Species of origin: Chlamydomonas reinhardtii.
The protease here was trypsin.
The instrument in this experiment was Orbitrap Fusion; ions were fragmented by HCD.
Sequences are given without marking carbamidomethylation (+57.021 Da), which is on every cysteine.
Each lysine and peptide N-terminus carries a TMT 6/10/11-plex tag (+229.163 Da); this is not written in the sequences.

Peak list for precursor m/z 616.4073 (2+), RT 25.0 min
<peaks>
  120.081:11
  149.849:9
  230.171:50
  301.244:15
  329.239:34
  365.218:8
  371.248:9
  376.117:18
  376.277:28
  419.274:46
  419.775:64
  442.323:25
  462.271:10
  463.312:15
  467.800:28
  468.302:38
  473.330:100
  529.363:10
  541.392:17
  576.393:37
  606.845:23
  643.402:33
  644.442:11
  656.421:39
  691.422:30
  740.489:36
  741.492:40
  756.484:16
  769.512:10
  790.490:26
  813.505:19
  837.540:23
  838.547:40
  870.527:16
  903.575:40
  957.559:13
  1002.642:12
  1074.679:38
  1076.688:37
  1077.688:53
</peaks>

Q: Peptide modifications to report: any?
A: None.

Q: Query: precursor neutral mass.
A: It is 1230.800 Da, since (m/z − 1.00728) × 2 gives that value.

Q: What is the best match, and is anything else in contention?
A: {"VLVDISK": 0.99}

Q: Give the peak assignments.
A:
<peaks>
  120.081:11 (unassigned)
  149.849:9 (unassigned)
  230.171:50 (intact tag)
  301.244:15 (a(1))
  329.239:34 (b(1))
  365.218:8 (unassigned)
  371.248:9 (unassigned)
  376.117:18 (unassigned)
  376.277:28 (y(1))
  419.274:46 (unassigned)
  419.775:64 (unassigned)
  442.323:25 (b(2))
  462.271:10 (unassigned)
  463.312:15 (y(2))
  467.800:28 (unassigned)
  468.302:38 (unassigned)
  473.330:100 (unassigned)
  529.363:10 (unassigned)
  541.392:17 (b(3))
  576.393:37 (y(3))
  606.845:23 (unassigned)
  643.402:33 (unassigned)
  644.442:11 (unassigned)
  656.421:39 (b(4))
  691.422:30 (y(4))
  740.489:36 (unassigned)
  741.492:40 (unassigned)
  756.484:16 (unassigned)
  769.512:10 (b(5))
  790.490:26 (y(5))
  813.505:19 (unassigned)
  837.540:23 (unassigned)
  838.547:40 (unassigned)
  870.527:16 (unassigned)
  903.575:40 (y(6))
  957.559:13 (unassigned)
  1002.642:12 (unassigned)
  1074.679:38 (unassigned)
  1076.688:37 (unassigned)
  1077.688:53 (unassigned)
</peaks>

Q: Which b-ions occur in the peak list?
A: b1, b2, b3, b4 and b5.

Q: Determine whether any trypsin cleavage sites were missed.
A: None.

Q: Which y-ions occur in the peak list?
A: y1, y2, y3, y4, y5 and y6.